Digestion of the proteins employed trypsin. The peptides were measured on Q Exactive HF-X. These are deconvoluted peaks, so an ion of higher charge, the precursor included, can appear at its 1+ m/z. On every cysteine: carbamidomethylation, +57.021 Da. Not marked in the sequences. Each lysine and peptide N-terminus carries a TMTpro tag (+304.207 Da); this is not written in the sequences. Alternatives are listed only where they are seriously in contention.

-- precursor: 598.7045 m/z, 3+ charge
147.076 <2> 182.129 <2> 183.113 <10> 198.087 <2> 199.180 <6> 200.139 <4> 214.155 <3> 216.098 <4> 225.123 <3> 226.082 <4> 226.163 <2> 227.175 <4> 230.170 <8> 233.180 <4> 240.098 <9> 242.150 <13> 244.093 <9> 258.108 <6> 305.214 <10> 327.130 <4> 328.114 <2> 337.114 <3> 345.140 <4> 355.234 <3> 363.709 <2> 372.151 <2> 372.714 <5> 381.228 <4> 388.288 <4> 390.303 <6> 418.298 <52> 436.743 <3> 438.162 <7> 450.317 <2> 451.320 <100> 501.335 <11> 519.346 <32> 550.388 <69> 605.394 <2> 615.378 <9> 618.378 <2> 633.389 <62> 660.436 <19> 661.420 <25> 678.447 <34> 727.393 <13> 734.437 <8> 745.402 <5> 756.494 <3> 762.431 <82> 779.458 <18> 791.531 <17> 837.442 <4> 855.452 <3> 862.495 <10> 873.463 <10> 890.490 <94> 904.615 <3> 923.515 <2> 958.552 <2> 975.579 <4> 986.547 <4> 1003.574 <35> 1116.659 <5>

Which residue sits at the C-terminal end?
Lysine, K.

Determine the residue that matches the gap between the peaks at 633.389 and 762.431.
The observed gap, 129.042, agrees with the residue mass of glutamate (E), 129.043.

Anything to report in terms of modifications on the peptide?
No, none.

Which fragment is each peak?
ion	m/z
int(TN-H2O)	198.087
int(LL-CO)	199.180
int(QL-CO)	214.155
int(TN)	216.098
int(NE-H2O)	226.082
y1++	226.163
int(LL)	227.175
int(EQ-H2O)	240.098
int(QL)	242.150
int(NE)	244.093
int(EQ)	258.108
cleaved tag	305.214
int(TNE-H2O)	327.130
int(TNE)	345.140
int(QLL)	355.234
int(NEQ)	372.151
a1	390.303
b1	418.298
y1	451.320
b2-H2O	501.335
b2	519.346
y2	550.388
a3	605.394
b3-H2O	615.378
b3	633.389
y3-H2O	660.436
y3-NH3	661.420
y3	678.447
a4	734.437
b4-NH3	745.402
b4	762.431
y4	791.531
a5	862.495
b5-NH3	873.463
b5	890.490
y5	904.615
a6	975.579
b6-NH3	986.547
b6	1003.574
b7	1116.659

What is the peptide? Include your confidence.
LTNEQLLQVK
Match confidence: 0.99
Also possible: n/a

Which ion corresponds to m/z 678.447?
At m/z 678.447 the ion is y3, which denotes the last 3 residues (QVK), charge 1+.

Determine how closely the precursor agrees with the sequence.
Calc. m/z 598.7042, error +0.5 ppm.

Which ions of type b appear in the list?
b1, b2, b3, b4, b5, b6 and b7.

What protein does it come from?
hexokinase (HK1, A0A9F2KVR1), residues 479 to 488.